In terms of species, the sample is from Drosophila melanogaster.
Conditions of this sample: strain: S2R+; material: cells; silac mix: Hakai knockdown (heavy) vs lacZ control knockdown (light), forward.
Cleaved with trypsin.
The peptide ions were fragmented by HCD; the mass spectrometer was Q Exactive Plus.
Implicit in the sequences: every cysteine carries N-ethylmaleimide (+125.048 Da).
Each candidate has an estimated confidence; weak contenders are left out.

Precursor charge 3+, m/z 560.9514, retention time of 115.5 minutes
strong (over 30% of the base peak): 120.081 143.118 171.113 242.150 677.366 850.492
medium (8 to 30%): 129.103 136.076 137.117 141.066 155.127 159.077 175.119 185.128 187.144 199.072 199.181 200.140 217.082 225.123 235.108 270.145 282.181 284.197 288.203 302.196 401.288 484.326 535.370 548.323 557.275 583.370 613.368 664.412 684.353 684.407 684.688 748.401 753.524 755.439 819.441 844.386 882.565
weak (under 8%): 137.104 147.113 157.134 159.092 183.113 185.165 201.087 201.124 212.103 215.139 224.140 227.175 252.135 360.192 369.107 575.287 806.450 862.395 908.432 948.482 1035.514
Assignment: QVLM[+15.9949]SASEAAEM[+15.9949]ILR (probable); else QLVM[+15.9949]SASEAAEM[+15.9949]ILR (outside chance)
These differ by one swap of neighbours.
Mods: oxidation on M4 and oxidation on M12
Formula: C69H121N19O25S2
Calculated mass: 1679.8222 Da
Intensity explained: 27%
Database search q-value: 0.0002
From protein: T-complex protein 1 subunit beta (CCT2, Q9W392)
Organism: Drosophila melanogaster
Order not fixed by the main ion series: Q1-S5
What each peak is (top candidate): 677.37 [y5+] | 748.40 [y6+] | 175.12 [y1+] | 548.32 [y4+] | 819.44 [y7+] | 684.41 [y6-CH4SO+] | 288.20 [y2+] | 613.37 [y5-CH4SO+] | 401.29 [y3+] | 844.39 [b8-H2O+] | 484.33 [y4-CH4SO+] | 200.14 [a2+] | 755.44 [y7-CH4SO+] | 557.28 [b5-H2O+] | 575.29 [b5+] | 1035.51 [y9+] | 948.48 [y8+] | 862.40 [b8+]